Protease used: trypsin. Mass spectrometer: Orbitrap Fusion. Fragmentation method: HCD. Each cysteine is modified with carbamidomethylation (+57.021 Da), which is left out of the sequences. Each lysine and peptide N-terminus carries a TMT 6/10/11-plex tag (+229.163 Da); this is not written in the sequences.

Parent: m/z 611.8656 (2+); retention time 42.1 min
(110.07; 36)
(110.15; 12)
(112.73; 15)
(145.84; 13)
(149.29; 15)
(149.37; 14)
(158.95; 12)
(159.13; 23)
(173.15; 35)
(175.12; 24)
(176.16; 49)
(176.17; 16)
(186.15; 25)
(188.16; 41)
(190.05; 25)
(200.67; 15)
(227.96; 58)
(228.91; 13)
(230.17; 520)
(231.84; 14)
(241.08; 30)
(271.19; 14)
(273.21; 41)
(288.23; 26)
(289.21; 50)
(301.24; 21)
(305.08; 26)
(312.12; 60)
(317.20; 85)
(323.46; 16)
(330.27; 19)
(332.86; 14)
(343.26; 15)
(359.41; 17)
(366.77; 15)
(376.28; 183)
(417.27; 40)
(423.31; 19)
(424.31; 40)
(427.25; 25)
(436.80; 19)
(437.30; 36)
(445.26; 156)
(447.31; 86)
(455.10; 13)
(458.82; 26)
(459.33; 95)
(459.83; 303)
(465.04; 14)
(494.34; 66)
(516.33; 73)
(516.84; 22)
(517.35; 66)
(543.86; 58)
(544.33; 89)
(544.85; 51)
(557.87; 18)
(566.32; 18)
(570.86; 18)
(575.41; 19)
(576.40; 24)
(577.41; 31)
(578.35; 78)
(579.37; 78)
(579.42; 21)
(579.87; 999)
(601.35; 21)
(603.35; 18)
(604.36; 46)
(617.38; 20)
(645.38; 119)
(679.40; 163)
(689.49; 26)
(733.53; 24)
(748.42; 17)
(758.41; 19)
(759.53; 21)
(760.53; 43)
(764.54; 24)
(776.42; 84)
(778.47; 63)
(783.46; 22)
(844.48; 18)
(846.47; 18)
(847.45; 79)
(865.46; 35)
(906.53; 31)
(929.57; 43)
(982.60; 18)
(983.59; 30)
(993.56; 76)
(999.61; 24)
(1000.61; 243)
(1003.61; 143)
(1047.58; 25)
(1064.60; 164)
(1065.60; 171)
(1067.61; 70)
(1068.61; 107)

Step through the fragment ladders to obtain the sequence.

The precursor, m/z 611.8656 with charge state 2+, has neutral mass 1221.717 Da.

y series, read from the C-terminus, starting from water plus a proton (19.018):
y1 376.28: +357.26 = K(+229.16)
y2 447.31: +71.03 = A
y3 578.35: +131.04 = M
y4 679.40: +101.05 = T
y5 778.47: +99.07 = V
y6 906.53: +128.06 = Q
End of the y ladder to MH+: 316.19 = S with the terminal +229.16

From the N-terminus, the b series, with one proton (1.007) as its origin:
b1 317.20: +316.19 = S with the terminal +229.16
b2 445.26: +128.06 = Q
b3 544.33: +99.07 = V
b4 645.38: +101.05 = T
b5 776.42: +131.04 = M
b6 847.45: +71.03 = A
Between the last b ion and the whole peptide (MH+ - H2O): 357.26 = K(+229.16)

The match is the peptide SQVTMAK. Its calculated mass is 1221.716 Da.

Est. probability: 0.99
What each peak is:
376.28 → y_1
447.31 → y_2
578.35 → y_3
679.40 → y_4
778.47 → y_5
906.53 → y_6
317.20 → b_1
445.26 → b_2
544.33 → b_3
645.38 → b_4
776.42 → b_5
847.45 → b_6
427.25 → b_2-H2O
758.41 → b_5-H2O
289.21 → a_1
417.27 → a_2
516.33 → a_3
617.38 → a_4
748.42 → a_5
603.35 → parent-NH3++
230.17 → intact tag